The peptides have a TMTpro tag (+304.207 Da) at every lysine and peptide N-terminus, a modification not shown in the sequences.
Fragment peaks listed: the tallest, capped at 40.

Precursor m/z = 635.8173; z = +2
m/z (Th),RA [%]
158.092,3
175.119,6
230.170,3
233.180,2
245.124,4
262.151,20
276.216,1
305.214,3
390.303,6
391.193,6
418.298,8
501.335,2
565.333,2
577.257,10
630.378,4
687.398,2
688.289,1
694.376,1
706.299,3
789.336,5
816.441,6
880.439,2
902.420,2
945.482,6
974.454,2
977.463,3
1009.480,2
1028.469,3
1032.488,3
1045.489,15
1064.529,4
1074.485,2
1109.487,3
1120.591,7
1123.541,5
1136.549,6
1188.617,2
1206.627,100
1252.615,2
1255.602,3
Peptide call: LM[Oxidation]EGEESR
Assignment confidence: high
Modified residues: oxidation on M2
Formula: C45[13C]7H88N12[15N]2O20S
Calculated mass: 1269.6196 Da
Mass error: +0.4 ppm
Bond coverage: 6 of 7
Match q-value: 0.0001
Protein: Keratin, type II cytoskeletal 80 (Krt80, Q0VBK2)
Protein positions: 386-393
Species: Mus musculus
Measured neutral mass: 1269.620 Da
Fragment ions:
175.119  y1 +R
262.151  y2 +S
391.193  y3 +E
577.257  y5 +GE
706.299  y6 +E
418.298  b1 +L
565.333  b2 +M[Oxidation]
694.376  b3 +E
880.439  b5 +GE
1009.480  b6 +E
158.092  y1-NH3
245.124  y2-NH3
688.289  y6-H2O
789.336  y7-CH4SO
501.335  b2-CH4SO
630.378  b3-CH4SO
687.398  b4-CH4SO
816.441  b5-CH4SO
945.482  b6-CH4SO
390.303  a1
305.214  intact tag

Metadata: Organism: Mus musculus. Conditions of this sample: strain: C57BL/6J; genotype: wild type; mixed in run: ages 6, 15, 24 and 30 months. Digestion of the proteins employed trypsin. The instrument was Orbitrap Fusion Lumos.